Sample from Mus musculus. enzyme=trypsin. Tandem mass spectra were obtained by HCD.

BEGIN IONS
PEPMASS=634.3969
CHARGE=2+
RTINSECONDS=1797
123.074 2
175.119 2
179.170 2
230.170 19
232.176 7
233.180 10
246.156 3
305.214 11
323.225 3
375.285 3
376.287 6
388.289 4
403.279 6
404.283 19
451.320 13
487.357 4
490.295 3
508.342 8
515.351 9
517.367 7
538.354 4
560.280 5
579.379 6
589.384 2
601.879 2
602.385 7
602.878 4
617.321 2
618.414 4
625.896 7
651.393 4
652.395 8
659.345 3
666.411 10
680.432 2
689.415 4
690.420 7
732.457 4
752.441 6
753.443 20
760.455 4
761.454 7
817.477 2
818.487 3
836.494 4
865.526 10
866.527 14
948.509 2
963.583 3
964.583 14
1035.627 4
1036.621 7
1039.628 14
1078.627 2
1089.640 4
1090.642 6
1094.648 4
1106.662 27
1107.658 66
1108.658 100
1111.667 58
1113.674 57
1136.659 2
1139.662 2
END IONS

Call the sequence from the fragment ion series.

The precursor sits at m/z 634.3969 with charge 2+, so the neutral mass is 1266.779 Da.

y series, read from the C-terminus, beginning at water plus a proton (19.018):
y1 451.320: +432.302 = K(+304.21)
y2 508.342: +57.022 = G
y3 579.379: +71.037 = A
y4 666.411: +87.032 = S
y5 753.443: +87.032 = S
y6 866.527: +113.084 = L/I
MH+ exceeds the last y ion by 401.26, corresponding to P with the terminal +304.21

b ions read from the N-terminal end; the starting point is a proton (1.007):
b2 515.351: +514.344 = a gap that may be L/I + P, after taking off the terminal +304.21 (this step gives no order)
b3 602.385: +87.034 = S
b4 689.415: +87.030 = S
b5 760.455: +71.040 = A
b6 817.477: +57.022 = G
Difference between MH+ less water and the last b ion: 432.30 = K(+304.21)

The peptide assignment is (+304.21)-PLSSAGK(+304.21), for which the calculated mass is 1266.779 Da. Note that the steps do not separate L from I.

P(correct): 99%
Assignments:
y1: 451.320
y2: 508.342
y3: 579.379
y4: 666.411
y5: 753.443
y6: 866.527
b2: 515.351
b3: 602.385
b4: 689.415
b5: 760.455
b6: 817.477
a2: 487.357
a5: 732.457
intact tag: 305.214